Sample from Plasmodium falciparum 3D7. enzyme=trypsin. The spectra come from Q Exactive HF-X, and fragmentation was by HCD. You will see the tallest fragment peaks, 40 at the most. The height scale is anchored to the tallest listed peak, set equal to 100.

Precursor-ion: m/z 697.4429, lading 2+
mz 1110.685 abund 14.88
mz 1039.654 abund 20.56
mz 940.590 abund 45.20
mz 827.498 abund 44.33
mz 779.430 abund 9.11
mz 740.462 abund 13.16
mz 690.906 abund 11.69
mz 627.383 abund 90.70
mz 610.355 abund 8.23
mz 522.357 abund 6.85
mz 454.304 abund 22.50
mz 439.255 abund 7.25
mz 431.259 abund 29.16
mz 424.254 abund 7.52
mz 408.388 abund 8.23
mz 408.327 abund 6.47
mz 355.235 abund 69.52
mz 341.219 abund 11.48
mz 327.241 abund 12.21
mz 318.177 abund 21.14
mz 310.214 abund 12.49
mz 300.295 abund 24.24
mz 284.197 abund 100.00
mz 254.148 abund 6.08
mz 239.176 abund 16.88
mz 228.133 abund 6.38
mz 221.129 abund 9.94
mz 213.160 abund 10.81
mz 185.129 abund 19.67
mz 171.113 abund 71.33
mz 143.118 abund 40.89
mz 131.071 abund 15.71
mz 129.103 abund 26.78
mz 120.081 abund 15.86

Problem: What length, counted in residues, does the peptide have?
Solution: 14 amino acid residues.

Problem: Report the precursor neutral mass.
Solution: 1392.871 Da, found by subtracting 1.00728 from the m/z and multiplying the difference by 2.

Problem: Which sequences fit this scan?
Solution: AVLAVLSIPVIGNK
Match probability: 0.99

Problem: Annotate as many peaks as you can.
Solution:
mz,ion
129.103,y_1-H2O+
143.118,a_2+
171.113,b_2+
185.129,internal LA
213.160,internal VL
284.197,b_3+
310.214,internal IPV
318.177,y_3+
327.241,a_4+
355.235,b_4+
431.259,y_4+
454.304,b_5+
610.355,y_6-NH3+
627.383,y_6+
740.462,y_7+
827.498,y_8+
940.590,y_9+
1039.654,y_10+
1110.685,y_11+

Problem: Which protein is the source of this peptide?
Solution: Eukaryotic translation initiation factor 3 subunit A (PF3D7_1212700, Q8I5S6), residues 442 to 455.